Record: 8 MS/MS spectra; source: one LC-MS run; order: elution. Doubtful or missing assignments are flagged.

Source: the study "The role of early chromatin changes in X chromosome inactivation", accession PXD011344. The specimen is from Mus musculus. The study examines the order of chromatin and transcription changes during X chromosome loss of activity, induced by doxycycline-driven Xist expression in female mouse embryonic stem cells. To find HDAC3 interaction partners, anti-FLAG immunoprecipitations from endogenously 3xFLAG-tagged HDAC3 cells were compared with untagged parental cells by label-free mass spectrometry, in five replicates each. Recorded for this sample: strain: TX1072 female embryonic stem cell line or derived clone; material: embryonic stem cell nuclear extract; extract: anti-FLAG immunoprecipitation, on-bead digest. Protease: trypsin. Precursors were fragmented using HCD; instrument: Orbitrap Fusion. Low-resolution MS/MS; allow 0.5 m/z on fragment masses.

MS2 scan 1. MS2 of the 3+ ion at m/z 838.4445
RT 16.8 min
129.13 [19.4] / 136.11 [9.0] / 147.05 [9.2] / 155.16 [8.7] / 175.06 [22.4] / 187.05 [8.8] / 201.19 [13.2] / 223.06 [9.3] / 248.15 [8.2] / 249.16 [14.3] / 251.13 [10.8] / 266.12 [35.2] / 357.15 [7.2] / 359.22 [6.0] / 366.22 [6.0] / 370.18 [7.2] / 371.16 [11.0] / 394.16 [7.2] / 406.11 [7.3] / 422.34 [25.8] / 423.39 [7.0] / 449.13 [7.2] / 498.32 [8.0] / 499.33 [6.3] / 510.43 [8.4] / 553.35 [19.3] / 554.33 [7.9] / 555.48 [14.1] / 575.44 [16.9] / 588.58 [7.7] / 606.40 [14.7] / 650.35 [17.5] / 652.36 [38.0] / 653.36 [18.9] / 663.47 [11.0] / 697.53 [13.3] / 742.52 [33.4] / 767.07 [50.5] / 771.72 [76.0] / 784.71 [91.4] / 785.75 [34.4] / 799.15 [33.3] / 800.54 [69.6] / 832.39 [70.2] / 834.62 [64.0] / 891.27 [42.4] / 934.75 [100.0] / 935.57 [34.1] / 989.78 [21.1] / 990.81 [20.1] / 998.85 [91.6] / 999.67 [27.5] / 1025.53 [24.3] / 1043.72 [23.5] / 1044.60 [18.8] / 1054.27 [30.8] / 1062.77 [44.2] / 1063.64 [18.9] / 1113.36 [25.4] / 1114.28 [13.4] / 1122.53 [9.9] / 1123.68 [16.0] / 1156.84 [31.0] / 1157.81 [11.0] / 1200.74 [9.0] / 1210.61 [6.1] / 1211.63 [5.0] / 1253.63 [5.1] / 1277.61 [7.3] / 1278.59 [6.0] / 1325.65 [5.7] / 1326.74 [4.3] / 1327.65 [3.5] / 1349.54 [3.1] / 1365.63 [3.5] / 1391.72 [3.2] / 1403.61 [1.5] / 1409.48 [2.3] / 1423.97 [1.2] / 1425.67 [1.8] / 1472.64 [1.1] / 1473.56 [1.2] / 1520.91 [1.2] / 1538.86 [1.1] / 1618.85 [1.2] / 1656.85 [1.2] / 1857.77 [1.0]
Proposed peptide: LSSTQQSLAEKETHLTNLRAER at M+1 (confidence 90%) or LSSTQQSLAEKETHLTN(+0.98)LRAER (confidence 5%)
A deamidated peptide is hard to tell from a heavier isotope of the unmodified one.
Calculated mass: 2511.3041 Da; Cleavages seen: 13 of 21; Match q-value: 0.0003; Stretches of unproven order: E10-E12, H14-L18, R19-E21
Fragment ions, taking the likeliest candidate: 175.06 (y1) | 201.19 (b2) | 266.12 (y4(2+)) | 357.15 (y3-18) | 371.16 (b4-18) | 555.48 (y9(2+)) | 742.52 (y19(3+)) | 771.72 (y20(3+)) | 799.15 (y13(2+)) | 800.54 (y21(3+)) | 832.39 (p-18(3+)) | 834.62 (y14(2+)) | 891.27 (y15(2+)) | 934.75 (y16(2+)) | 989.78 (y17-18(2+)) | 998.85 (y17(2+)) | 1062.77 (y18(2+)) | 1113.36 (y19(2+)) | 1156.84 (y20(2+)) | 1210.61 (y10) | 1211.63 (y10+i) | 1403.61 (b13)

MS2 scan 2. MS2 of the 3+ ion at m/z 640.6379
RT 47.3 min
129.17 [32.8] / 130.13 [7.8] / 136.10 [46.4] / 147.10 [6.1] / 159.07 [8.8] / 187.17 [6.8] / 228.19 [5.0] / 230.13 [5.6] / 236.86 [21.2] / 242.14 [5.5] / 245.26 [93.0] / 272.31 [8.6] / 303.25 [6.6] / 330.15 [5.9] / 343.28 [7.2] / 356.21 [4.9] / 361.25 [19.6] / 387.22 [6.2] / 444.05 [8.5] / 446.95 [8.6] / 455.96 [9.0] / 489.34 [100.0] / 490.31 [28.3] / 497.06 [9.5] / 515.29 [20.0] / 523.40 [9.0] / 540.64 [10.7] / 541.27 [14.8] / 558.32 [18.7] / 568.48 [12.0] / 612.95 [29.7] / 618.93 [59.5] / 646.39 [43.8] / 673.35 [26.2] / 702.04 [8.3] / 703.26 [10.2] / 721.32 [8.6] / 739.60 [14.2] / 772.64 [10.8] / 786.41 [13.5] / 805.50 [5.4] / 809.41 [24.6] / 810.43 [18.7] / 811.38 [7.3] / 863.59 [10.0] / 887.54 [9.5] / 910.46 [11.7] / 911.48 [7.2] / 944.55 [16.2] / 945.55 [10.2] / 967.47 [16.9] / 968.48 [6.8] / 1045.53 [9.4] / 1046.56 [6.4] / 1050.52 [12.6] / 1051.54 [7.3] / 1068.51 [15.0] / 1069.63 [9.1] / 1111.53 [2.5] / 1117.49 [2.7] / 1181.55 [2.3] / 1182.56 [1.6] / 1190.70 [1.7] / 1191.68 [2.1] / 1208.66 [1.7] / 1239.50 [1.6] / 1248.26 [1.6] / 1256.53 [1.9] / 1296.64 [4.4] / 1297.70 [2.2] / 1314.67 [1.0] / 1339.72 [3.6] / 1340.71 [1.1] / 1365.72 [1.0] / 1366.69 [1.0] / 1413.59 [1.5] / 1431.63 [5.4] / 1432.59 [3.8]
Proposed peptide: KGTDIMYTGTLDC(+31.99)WRK (confidence 75%) or KGTDIMYTGTLDCW(+31.99)RK (confidence 10%) or another sequence or form (confidence 15%)
Localization is not certain.
Fragment ions, taking the likeliest candidate: 129.17 (y1-18) | 136.10 (imm(Y)) | 147.10 (y1) | 159.07 (imm(W)) | 245.26 (y3(2+)) | 303.25 (y2) | 446.95 (b8-18(2+)) | 455.96 (b8(2+)) | 489.34 (y3) | 490.31 (y3+i) | 515.29 (b5) | 646.39 (b6) | 703.26 (y11(2+)) | 721.32 (y5-18) | 809.41 (b7 or b14(2+)) | 887.54 (b15(2+) or y15-18(2+)) | 910.46 (b8) | 911.48 (b8+i) | 967.47 (b9) | 968.48 (b9+i) | 1050.52 (b10-18) | 1068.51 (b10) | 1069.63 (b10+i) | 1111.53 (y9) | 1181.55 (b11) | 1182.56 (b11+i) | 1296.64 (b12) | 1297.70 (b12+i) | 1431.63 (b13) | 1432.59 (b13+i)

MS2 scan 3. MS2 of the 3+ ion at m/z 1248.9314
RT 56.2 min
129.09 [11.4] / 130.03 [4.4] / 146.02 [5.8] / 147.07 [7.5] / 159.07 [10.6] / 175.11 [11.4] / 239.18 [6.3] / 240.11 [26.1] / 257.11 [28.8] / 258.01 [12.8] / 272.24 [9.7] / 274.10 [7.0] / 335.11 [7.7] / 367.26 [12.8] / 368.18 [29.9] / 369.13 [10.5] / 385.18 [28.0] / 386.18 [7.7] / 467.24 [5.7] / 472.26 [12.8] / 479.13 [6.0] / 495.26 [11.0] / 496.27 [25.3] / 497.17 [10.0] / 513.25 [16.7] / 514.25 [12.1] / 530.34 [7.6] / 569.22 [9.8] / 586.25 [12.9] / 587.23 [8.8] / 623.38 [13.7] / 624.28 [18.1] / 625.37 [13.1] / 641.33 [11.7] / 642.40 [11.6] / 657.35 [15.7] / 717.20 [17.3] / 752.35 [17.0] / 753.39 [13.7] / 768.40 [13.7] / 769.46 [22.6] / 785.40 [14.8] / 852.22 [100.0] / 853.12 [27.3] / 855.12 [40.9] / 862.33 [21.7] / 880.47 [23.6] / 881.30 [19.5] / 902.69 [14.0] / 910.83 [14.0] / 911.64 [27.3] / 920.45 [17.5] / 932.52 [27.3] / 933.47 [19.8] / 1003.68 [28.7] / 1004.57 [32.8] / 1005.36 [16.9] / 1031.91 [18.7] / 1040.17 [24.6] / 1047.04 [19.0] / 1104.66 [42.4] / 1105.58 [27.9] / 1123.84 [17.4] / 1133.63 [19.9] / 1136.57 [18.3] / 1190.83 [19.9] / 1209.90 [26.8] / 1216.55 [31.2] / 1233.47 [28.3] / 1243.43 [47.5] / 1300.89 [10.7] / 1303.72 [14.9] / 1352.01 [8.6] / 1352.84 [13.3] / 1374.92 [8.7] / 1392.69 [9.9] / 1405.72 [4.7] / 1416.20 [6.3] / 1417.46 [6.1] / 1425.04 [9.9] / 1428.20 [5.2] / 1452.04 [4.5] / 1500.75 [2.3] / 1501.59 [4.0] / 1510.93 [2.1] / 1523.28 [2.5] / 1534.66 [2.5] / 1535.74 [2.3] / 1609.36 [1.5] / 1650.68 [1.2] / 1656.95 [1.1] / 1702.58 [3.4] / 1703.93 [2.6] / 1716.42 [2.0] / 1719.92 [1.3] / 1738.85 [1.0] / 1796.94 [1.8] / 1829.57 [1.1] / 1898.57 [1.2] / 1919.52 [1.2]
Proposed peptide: QQQQQQQQQQQQEAWLSSTSLQTAFQ(+0.98)ANHSTK (confidence 40%) or QQQQQQQQQQQQEAWLSSTSLQ(+0.98)TAFQANHSTK (confidence 35%) or another sequence or form (confidence 25%)
Localization is not certain.
Fragment ions, taking the likeliest candidate: 129.09 (y1-18 or b2(2+)) | 147.07 (y1) | 159.07 (imm(W)) | 239.18 (b2-18) | 240.11 (b2-17) | 257.11 (b2) | 335.11 (y3) | 367.26 (b3-18) | 368.18 (b3-17) | 369.13 (b3-17+i) | 385.18 (b3) | 386.18 (b3+i) | 467.24 (y8(2+)) | 472.26 (y4) | 495.26 (b4-18) | 496.27 (b4-17) | 497.17 (b4-17+i) | 513.25 (b4) | 569.22 (y5-17) | 586.25 (y5) | 623.38 (b5-18) | 624.28 (b5-17) | 641.33 (b5) | 657.35 (y6) | 752.35 (b6-17) | 855.12 (y16(2+)) | 880.47 (b7-17) | 902.69 (y17-18(2+)) | 911.64 (y17(2+)) | 933.47 (y8) | 1004.57 (y9 or y18(2+)) | 1040.17 (y19(2+)) | 1104.66 (y20(2+)) | 1105.58 (y10) | 1136.57 (b9-17) | 1216.55 (y11-17) | 1233.47 (y11) | 1392.69 (b11-17) | 1425.04 (y25(2+)) | 1534.66 (y14)

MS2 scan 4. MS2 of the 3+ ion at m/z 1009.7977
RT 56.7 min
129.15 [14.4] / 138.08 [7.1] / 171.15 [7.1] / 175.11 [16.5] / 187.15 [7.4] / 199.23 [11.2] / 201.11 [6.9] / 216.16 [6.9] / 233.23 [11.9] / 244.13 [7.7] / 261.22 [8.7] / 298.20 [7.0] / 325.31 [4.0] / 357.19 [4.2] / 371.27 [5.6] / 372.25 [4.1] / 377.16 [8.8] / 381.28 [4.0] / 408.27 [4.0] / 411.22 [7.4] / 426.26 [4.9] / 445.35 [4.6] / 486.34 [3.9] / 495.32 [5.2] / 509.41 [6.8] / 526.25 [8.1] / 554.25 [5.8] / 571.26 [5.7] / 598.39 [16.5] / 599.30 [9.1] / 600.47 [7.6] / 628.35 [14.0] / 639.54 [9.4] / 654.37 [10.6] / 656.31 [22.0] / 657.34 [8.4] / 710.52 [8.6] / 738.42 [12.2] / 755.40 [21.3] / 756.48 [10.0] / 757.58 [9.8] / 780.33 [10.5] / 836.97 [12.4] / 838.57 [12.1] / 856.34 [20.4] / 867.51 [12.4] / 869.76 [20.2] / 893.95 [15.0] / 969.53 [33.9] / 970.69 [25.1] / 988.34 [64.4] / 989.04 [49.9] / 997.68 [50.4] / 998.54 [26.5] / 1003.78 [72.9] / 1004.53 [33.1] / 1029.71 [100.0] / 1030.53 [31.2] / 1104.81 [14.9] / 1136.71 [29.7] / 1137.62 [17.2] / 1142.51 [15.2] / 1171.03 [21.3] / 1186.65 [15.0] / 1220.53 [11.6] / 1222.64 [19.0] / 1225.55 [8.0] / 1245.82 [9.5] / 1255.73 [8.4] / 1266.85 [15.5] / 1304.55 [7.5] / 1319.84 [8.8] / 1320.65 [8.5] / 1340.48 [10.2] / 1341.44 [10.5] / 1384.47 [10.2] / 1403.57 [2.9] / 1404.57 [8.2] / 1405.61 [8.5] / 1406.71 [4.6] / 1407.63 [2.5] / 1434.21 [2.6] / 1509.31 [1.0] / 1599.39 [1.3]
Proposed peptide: FLSNGHVTIPGQQDKDM(+15.99)FQETMEAMR at M+1 (confidence 45%) or FLSNGHVTIPGQQ(+0.98)DKDM(+15.99)FQETMEAMR (confidence 20%) or FLSNGHVTIPGQ(+0.98)QDKDM(+15.99)FQETMEAMR (confidence 20%) or another sequence or form (confidence 15%)
Fragment ions, taking the likeliest candidate: 175.11 (y1) | 233.23 (a2) | 261.22 (b2) | 377.16 (y3) | 445.35 (b4-17) | 628.35 (a6) | 654.37 (y16(3+)) | 656.31 (b6) | 657.34 (b6+i) | 738.42 (y6) | 755.40 (b7) | 756.48 (b7+i) | 836.97 (y21(3+)) | 856.34 (b8) | 867.51 (y7) | 869.76 (b16(2+)) | 893.95 (y23(3+)) | 969.53 (b9) | 970.69 (b9+i) | 1003.78 (p-18(3+)) | 1029.71 (y17(2+)) | 1136.71 (y19(2+) or b20-17(2+)) | 1142.51 (y9) | 1245.82 (y21-18(2+)) | 1340.48 (y23(2+)) | 1404.57 (y11) | 1405.61 (y11+i)

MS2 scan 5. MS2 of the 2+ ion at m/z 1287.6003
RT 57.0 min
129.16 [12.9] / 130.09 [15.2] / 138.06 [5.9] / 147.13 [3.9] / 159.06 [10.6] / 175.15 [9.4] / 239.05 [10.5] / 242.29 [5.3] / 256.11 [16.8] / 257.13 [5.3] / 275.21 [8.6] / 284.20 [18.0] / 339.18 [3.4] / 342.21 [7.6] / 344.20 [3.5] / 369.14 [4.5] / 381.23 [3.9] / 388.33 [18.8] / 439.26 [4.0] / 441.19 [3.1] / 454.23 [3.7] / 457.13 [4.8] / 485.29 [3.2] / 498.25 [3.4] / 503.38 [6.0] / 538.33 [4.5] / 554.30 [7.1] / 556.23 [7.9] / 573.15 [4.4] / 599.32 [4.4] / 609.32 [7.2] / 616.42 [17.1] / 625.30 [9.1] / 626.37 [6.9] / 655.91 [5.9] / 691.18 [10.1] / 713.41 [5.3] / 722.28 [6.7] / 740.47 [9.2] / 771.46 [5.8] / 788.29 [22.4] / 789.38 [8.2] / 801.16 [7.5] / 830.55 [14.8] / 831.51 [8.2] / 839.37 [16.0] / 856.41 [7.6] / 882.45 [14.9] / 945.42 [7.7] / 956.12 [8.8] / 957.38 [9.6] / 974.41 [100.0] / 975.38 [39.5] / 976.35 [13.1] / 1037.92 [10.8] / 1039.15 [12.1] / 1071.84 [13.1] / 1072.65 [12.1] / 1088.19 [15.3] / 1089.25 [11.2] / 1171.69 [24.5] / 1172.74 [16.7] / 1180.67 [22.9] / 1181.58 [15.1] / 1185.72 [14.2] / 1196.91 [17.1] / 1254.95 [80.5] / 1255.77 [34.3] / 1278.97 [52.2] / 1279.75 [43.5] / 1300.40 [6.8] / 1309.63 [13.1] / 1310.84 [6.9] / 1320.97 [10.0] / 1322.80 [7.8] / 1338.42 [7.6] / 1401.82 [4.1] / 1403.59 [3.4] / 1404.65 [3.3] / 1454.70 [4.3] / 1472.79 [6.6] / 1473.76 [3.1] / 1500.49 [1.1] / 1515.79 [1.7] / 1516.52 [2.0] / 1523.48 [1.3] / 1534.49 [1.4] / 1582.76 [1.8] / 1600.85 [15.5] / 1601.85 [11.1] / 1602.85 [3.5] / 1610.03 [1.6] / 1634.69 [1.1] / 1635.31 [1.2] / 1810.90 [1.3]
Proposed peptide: WPPEDDVC(+31.99)KTEAPEDVDLDLKK (confidence 90%)
Calculated mass: 2573.1843 Da; Cleavages seen: 15 of 21; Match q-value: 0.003; Stretches of unproven order: W1-P2, E4-D5, T10-A12, P13-E14, V16-D17
Fragment ions: 129.16 (y1-18) | 130.09 (y1-17) | 147.13 (y1) | 256.11 (a2) | 275.21 (y2) | 284.20 (b2) | 381.23 (b3) | 388.33 (y3) | 485.29 (y4-18) | 503.38 (y4) | 616.42 (y5) | 625.30 (b5) | 713.41 (y6-18) | 722.28 (b6-18) | 740.47 (b6) | 801.16 (y14(2+)) | 830.55 (y7) | 831.51 (y7+i) | 839.37 (b7) | 945.42 (y8) | 957.38 (b8-17) | 974.41 (b8) | 975.38 (b8+i) | 1171.69 (y10) | 1172.74 (y10+i) | 1185.72 (y21-18(2+) or b10-18) | 1278.97 (p-18(2+)) | 1403.59 (b12) | 1404.65 (b12+i) | 1454.70 (y13-18) | 1472.79 (y13) | 1473.76 (y13+i) | 1600.85 (y14) | 1601.85 (y14+i)

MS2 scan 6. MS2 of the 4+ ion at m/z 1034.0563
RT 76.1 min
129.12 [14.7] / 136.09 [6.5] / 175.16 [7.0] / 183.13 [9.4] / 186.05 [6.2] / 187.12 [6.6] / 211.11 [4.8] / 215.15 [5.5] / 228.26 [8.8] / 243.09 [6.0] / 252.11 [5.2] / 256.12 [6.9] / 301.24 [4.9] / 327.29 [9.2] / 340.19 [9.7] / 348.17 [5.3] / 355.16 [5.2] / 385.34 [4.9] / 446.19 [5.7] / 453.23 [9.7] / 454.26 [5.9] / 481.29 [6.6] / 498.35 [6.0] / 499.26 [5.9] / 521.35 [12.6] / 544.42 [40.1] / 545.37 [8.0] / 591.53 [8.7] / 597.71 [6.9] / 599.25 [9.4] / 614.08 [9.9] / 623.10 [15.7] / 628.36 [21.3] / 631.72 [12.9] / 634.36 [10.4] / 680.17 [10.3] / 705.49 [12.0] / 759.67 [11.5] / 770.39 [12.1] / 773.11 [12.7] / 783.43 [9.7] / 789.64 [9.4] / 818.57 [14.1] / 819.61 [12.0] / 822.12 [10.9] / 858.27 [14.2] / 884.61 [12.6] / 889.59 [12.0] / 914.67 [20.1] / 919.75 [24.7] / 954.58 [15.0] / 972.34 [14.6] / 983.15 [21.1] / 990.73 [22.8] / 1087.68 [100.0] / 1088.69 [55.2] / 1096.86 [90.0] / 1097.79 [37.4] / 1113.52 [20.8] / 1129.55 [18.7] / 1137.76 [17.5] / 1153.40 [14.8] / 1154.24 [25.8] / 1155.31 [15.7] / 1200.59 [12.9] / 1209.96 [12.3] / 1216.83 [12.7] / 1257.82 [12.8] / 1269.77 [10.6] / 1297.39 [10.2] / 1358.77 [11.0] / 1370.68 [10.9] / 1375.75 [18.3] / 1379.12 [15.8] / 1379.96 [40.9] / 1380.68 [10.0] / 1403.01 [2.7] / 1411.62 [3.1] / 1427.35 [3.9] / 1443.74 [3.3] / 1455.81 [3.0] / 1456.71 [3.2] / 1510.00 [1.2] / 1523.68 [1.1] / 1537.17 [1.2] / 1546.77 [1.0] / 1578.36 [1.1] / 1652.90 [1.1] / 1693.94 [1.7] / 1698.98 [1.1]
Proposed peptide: QGSFTIDKPSSNIPIELIPHINKQNSSVPTALALTSASR at M+1 (confidence 60%) or QGSFTIDKPSSNIPIELIPHIN(+0.98)KQNSSVPTALALTSASR (confidence 15%) or QGSFTIDKPSSNIPIELIPHINKQN(+0.98)SSVPTALALTSASR (confidence 10%) or another sequence or form (confidence 15%)
A deamidated peptide is hard to tell from a heavier isotope of the unmodified one.
Fragment ions, taking the likeliest candidate: 175.16 (y1) | 186.05 (b2) | 256.12 (b3-17) | 521.35 (y5 or b5) | 544.42 (y11(2+)) | 634.36 (y6 or b6) | 705.49 (y7) | 818.57 (y8) | 858.27 (b16(2+)) | 889.59 (y9) | 914.67 (b17(2+)) | 983.15 (b27(3+)) | 990.73 (y10) | 1087.68 (y11) | 1088.69 (y11+i) | 1096.86 (y21(2+)) | 1153.40 (y22(2+)) | 1209.96 (y23(2+)) | 1358.77 (b13-17) | 1375.75 (b13) | 1455.81 (b14-17) | 1456.71 (y15-18)

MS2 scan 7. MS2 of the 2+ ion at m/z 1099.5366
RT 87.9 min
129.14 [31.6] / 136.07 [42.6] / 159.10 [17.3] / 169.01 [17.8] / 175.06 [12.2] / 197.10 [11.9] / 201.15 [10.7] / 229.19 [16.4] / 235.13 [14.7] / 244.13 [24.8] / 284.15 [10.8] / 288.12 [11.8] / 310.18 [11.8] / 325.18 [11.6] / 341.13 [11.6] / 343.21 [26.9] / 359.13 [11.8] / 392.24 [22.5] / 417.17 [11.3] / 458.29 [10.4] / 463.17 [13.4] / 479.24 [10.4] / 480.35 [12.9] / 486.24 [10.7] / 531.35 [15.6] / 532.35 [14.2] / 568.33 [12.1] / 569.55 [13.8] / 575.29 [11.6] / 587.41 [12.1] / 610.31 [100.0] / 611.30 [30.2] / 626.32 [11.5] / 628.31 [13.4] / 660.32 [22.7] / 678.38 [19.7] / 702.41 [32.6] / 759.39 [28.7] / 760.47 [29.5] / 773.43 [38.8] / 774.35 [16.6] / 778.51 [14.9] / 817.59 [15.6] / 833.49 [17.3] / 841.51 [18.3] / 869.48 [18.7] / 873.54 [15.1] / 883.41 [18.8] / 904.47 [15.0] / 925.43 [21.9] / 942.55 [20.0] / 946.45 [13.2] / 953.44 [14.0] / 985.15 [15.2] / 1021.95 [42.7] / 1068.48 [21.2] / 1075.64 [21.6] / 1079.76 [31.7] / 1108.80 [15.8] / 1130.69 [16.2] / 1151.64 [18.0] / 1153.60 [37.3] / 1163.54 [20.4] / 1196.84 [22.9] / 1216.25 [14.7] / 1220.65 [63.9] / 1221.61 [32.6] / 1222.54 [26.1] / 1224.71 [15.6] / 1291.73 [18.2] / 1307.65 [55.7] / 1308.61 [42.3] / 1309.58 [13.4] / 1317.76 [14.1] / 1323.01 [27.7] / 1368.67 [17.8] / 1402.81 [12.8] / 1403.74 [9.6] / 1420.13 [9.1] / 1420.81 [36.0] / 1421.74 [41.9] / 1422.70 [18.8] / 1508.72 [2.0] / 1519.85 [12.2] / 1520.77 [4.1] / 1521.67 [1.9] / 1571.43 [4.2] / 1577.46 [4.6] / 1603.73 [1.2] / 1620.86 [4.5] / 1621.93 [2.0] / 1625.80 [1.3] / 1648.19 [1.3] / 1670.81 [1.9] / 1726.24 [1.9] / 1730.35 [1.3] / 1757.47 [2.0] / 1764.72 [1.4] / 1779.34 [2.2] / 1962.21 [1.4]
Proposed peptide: KAKESSEESGEFDDLVSALR at M+1 (confidence 75%) or another sequence or form (confidence 25%)
Fragment ions: 175.06 (y1) | 288.12 (y2) | 310.18 (b3-18) | 341.13 (y3-18) | 359.13 (y3) | 760.47 (b7) | 773.43 (y7) | 774.35 (y7+i) | 1221.61 (y11) | 1222.54 (y11+i) | 1308.61 (y12)

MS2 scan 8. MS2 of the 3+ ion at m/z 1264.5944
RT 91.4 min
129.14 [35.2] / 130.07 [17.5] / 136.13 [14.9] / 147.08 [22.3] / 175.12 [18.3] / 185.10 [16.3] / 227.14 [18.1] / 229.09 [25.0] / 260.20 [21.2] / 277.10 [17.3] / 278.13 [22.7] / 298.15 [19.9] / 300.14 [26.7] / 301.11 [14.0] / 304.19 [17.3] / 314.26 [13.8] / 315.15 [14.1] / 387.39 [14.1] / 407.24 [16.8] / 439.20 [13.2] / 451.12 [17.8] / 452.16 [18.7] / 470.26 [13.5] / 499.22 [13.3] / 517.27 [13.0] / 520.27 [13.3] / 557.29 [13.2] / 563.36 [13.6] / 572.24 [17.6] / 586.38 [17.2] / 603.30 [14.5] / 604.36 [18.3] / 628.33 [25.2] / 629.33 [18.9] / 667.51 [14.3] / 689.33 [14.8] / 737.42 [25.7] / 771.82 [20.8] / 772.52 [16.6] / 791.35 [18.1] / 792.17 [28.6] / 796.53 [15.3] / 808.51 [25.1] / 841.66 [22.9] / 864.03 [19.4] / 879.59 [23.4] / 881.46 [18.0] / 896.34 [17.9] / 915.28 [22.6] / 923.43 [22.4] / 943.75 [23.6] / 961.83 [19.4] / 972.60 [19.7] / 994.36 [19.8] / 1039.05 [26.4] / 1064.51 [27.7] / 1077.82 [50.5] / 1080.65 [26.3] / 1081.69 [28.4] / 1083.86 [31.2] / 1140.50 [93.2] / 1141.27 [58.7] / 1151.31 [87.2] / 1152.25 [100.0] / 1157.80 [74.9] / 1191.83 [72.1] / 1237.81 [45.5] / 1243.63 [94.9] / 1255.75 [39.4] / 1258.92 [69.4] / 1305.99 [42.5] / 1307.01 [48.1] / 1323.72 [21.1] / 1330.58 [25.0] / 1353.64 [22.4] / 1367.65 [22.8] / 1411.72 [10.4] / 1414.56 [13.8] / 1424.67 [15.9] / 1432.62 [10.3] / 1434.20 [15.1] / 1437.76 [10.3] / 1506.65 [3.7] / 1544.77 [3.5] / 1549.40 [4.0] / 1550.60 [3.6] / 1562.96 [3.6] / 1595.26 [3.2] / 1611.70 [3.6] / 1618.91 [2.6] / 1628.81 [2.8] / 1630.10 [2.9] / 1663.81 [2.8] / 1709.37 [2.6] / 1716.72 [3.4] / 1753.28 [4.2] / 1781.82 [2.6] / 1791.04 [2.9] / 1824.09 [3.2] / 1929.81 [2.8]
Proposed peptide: unidentified